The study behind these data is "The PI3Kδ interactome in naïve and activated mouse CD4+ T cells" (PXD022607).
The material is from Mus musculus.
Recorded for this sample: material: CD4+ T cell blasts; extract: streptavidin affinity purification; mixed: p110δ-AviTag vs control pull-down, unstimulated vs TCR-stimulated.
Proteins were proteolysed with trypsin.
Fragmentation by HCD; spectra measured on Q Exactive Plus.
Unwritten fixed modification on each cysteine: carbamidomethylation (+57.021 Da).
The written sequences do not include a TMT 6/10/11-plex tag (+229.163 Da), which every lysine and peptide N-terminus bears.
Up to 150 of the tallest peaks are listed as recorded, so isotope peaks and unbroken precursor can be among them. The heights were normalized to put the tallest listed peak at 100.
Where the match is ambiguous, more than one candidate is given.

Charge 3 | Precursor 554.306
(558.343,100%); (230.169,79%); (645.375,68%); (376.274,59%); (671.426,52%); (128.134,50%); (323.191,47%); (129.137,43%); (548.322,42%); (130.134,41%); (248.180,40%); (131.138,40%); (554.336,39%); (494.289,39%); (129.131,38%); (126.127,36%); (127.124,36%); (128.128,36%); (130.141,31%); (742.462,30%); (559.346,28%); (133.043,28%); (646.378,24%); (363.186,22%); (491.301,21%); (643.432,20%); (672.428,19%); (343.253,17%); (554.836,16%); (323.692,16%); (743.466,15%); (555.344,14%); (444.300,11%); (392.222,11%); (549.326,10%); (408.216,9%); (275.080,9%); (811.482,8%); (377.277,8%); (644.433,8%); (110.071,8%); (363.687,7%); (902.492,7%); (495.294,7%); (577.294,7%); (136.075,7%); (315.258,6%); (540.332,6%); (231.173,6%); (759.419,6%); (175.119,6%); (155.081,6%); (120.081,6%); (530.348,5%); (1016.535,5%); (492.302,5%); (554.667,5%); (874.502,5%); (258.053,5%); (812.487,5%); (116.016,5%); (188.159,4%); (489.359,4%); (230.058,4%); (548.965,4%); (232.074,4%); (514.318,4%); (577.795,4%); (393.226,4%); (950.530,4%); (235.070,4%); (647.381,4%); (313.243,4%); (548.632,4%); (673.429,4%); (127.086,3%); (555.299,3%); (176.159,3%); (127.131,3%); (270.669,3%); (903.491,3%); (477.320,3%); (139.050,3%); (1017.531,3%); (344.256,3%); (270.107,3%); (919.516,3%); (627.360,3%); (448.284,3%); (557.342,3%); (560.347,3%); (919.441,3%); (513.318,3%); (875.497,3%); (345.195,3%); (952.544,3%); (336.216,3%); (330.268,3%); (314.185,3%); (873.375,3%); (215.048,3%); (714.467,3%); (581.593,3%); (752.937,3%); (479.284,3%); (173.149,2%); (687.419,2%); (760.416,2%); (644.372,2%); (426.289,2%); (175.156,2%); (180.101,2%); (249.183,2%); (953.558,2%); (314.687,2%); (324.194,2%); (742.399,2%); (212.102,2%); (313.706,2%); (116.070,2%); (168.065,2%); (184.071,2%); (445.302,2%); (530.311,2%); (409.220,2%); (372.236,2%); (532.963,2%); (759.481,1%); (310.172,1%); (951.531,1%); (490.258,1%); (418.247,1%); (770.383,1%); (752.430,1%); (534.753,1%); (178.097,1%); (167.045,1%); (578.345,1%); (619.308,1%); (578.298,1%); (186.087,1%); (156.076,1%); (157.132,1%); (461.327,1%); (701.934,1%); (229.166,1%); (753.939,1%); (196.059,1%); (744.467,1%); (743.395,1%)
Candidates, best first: {"LTNIACNPGDK": 0.99}
Modified residues: only the fixed ones
Calculated mass: 1659.9020 Da
Bond coverage: 10 of 10
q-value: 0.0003
Observed mass: 1659.896 Da
Stretches of unproven order: none
Ion assignments: y1 at 376.274, y2 at 491.301, y3 at 548.322, y4 at 645.375, y4++ at 323.191, y5 at 759.419, y6 at 919.441, b1 at 343.253, b2 at 444.300, b3 at 558.343, b4 at 671.426, b5 at 742.462, b6 at 902.492, b7 at 1016.535, y3-H2O at 530.311, y4-H2O at 627.360, y4-H2O++ at 314.185, b2-H2O at 426.289, b3-H2O at 540.332, a1 at 315.258, a3 at 530.348, a4 at 643.432, a5 at 714.467, a6 at 874.502, parent-NH3+++ at 548.632, int PG-CO at 127.086, int PG at 155.081, int NP at 212.102, int AC at 232.074, int PGD at 270.107, int CN at 275.080, immonium C(cam) at 133.043, tag ion at 230.169, tag reporter at 126.127, tag reporter at 127.124, tag reporter at 127.131, tag reporter at 128.128, tag reporter at 128.134, tag reporter at 129.131, tag reporter at 129.137, tag reporter at 130.134, tag reporter at 130.141, tag reporter at 131.138, tag ion 13C at 231.173, y4-H2O++ 13C at 314.687, y4++ 13C at 323.692, y4++ 13C2 at 324.194, b1 13C at 344.256, y1 13C at 377.277, b2 13C at 445.302, y2 13C at 492.302, parent-NH3+++ 13C at 548.965, y3 13C at 549.326, b3 13C at 559.346, b3 13C2 at 560.347, a4 13C at 644.433, y4 13C at 646.378, y4 13C2 at 647.381, b4 13C at 672.428, b4 13C2 at 673.429, b5 13C at 743.466, b5 13C2 at 744.467, y5 13C at 760.416, b6 13C at 903.491, b7 13C at 1017.531